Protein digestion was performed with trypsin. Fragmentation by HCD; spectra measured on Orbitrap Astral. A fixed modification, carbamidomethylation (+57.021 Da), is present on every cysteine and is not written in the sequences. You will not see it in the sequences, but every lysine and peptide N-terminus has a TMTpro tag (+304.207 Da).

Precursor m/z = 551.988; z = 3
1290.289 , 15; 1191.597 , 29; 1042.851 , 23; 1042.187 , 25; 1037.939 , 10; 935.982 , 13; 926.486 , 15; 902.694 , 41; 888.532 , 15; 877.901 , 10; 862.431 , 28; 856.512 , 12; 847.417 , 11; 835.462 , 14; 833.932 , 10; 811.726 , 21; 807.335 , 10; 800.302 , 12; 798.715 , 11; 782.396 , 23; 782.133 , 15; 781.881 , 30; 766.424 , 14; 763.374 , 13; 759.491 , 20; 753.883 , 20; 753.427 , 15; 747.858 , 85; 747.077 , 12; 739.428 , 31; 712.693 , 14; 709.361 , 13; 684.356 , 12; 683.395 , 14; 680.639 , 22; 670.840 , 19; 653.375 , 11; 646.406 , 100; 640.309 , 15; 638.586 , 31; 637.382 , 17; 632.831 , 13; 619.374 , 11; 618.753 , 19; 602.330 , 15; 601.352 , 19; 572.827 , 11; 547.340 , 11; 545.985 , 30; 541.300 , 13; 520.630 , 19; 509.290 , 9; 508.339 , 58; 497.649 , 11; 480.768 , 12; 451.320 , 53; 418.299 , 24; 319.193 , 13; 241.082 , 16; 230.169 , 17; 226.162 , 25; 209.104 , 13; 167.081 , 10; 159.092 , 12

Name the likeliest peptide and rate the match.
LEVIEEEGK
Chance of being right: 99%
Competing matches: nothing close

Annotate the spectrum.
226.16 y(1)++; 319.19 y(3)++; 418.30 b(1); 451.32 y(1); 508.34 y(2); 545.99 precursor-H2O+++; 547.34 b(2); 619.37 y(3)-H2O; 637.38 y(3); 646.41 b(3); 759.49 b(4); 766.42 y(4); 888.53 b(5)